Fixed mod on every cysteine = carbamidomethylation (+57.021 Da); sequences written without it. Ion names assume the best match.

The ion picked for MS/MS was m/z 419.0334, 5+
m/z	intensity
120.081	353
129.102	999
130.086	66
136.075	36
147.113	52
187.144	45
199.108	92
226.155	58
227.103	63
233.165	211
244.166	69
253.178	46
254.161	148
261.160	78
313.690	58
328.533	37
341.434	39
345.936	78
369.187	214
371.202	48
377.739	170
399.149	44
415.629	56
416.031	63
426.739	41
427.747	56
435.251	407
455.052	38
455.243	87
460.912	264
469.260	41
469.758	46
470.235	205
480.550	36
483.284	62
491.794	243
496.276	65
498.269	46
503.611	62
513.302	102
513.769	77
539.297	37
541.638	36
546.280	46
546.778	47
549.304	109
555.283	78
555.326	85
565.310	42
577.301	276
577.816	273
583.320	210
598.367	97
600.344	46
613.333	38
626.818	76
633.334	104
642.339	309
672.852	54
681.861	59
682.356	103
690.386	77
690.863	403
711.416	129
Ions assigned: 129.10 (y1-H2O), 130.09 (y1-NH3), 147.11 (y1), 199.11 (internal-PT), 226.16 (y2-H2O), 227.10 (internal-PE), 244.17 (y2), 254.16 (b2), 369.19 (b3), 377.74 (y6^2), 399.15 (internal-PEGD), 415.63 (parent-NH3^5), 426.74 (y7-NH3^2), 435.25 (y7^2), 460.91 (y12^3), 469.26 (b8^2), 469.76 (b8^2 isotope), 470.24 (b4), 483.28 (y8-NH3^2), 491.79 (y8^2), 503.61 (y13^3), 546.28 (b10-H2O^2), 546.78 (b10-H2O^2 isotope), 549.30 (y9^2), 555.28 (b10^2), 555.33 (a5), 565.31 (b5-H2O), 577.82 (y10^2), 583.32 (b5), 598.37 (y5), 613.33 (y16^3), 633.33 (y11-H2O^2), 642.34 (y11^2), 681.86 (y12-H2O^2), 682.36 (y12-NH3^2), 690.86 (y12^2), 711.42 (b6)
Suggested sequence: RPDTLKPEGDIDRPTRPK
Reliability: confident
Modified residues: none
Chemical formula: C89H151N29O29
Theoretical neutral mass: 2090.1232 Da
Error: +3.5 ppm
Cleavages seen: 14 of 17
Protein: Titin isoform X1 (LOC113495447, A0A7E5VNR1)
Position in protein: 3453-3470
Observed mass: 2090.131 Da

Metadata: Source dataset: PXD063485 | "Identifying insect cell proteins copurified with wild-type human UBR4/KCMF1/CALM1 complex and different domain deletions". Species of origin: Trichoplusia ni. Experimental condition: strain: High Five cells; material: purified recombinant human UBR4/KCMF1/CALM1 complex with copurified insect proteins; extract: HisTrap affinity and size-exclusion purification. Protease used: trypsin. Recorded with HCD fragmentation (instrument: Orbitrap Exploris 480).